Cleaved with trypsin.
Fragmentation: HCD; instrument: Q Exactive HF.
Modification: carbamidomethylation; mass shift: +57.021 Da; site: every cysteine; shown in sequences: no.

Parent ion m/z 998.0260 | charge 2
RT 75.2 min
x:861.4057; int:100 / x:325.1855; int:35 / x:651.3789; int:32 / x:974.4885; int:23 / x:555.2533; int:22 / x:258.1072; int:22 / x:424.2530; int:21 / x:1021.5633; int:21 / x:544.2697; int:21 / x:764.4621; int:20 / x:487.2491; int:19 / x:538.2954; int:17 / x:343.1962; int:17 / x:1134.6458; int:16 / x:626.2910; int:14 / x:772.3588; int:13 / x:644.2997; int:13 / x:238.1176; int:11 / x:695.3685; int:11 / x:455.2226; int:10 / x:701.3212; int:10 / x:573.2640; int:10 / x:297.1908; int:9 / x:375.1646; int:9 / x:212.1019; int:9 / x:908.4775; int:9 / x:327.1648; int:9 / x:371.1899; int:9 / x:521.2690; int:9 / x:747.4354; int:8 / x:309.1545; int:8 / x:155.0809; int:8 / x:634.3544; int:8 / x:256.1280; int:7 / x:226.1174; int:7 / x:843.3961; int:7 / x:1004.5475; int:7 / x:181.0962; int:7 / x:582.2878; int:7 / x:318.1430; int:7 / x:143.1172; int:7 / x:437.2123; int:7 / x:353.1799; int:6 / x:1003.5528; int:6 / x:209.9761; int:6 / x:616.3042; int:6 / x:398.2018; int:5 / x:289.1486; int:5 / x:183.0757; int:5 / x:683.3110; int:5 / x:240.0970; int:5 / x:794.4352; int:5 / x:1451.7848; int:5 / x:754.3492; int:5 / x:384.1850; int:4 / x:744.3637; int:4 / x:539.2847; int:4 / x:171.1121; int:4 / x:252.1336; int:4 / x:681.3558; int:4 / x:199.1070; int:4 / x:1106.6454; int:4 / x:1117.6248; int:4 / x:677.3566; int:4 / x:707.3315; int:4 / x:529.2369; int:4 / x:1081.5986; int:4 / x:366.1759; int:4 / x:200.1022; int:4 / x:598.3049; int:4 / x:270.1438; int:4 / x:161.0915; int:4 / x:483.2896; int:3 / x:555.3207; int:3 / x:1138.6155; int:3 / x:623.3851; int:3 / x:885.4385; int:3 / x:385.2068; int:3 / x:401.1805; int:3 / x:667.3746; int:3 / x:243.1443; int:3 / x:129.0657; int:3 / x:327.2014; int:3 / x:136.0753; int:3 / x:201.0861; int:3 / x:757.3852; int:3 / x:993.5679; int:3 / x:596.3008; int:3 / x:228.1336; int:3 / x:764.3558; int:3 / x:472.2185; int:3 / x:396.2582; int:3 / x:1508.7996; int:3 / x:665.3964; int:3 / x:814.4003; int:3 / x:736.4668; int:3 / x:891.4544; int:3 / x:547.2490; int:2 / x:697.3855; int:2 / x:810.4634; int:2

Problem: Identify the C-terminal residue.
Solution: A, alanine.

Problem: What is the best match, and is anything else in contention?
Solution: EAGIPAGVVNILPGYGPTAGAA
Match confidence: 0.99

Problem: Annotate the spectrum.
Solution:
| m/z | ion |
|---|---|
| 129.0657 | internal AG |
| 136.0753 | imm(Y) |
| 143.1172 | internal GI-CO |
| 155.0809 | internal PG |
| 161.0915 | y2 |
| 171.1121 | internal GI |
| 181.0962 | internal PT-H2O |
| 183.0757 | b2-H2O |
| 199.1070 | internal PT |
| 200.1022 | y3-H2O |
| 201.0861 | b2 |
| 226.1174 | internal PAG |
| 228.1336 | internal NI |
| 238.1176 | internal GPT-H2O |
| 240.0970 | b3-H2O |
| 252.1336 | internal PTA-H2O |
| 256.1280 | internal GPT |
| 258.1072 | b3 |
| 270.1438 | internal PTA |
| 289.1486 | y4 |
| 318.1430 | internal PGY |
| 325.1855 | internal PAGV |
| 327.1648 | internal GPTA |
| 327.2014 | internal VNI |
| 343.1962 | a4 |
| 353.1799 | b4-H2O |
| 371.1899 | b4 |
| 375.1646 | internal PGYG |
| 398.2018 | internal PTAGA |
| 424.2530 | internal PAGVV |
| 472.2185 | internal PGYGP |
| 487.2491 | y6 |
| 521.2690 | b6-H2O |
| 538.2954 | internal PAGVVN |
| 539.2847 | b6 |
| 544.2697 | y7 |
| 573.2640 | internal PGYGPT |
| 596.3008 | b7 |
| 667.3746 | a8 |
| 677.3566 | b8-H2O |
| 695.3685 | b8 |
| 707.3315 | y8 |
| 764.3558 | y9 |
| 794.4352 | b9 |
| 843.3961 | y10-H2O |
| 861.4057 | y10 |
| 891.4544 | b10-NH3 |
| 908.4775 | b10 |
| 974.4885 | y11 |
| 993.5679 | a11 |
| 1003.5528 | b11-H2O |
| 1004.5475 | b11-H2O 13C |
| 1021.5633 | b11 |
| 1106.6454 | a12 |
| 1117.6248 | b12-NH3 |
| 1134.6458 | b12 |
| 1451.7848 | b15 |
| 1508.7996 | b16 |

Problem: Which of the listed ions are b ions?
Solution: b2, b3, b4, b6, b7, b8, b9, b10, b11, b12, b15 and b16.

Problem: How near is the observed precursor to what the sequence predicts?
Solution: Error in ppm: -4.9 (calculated m/z 998.0309).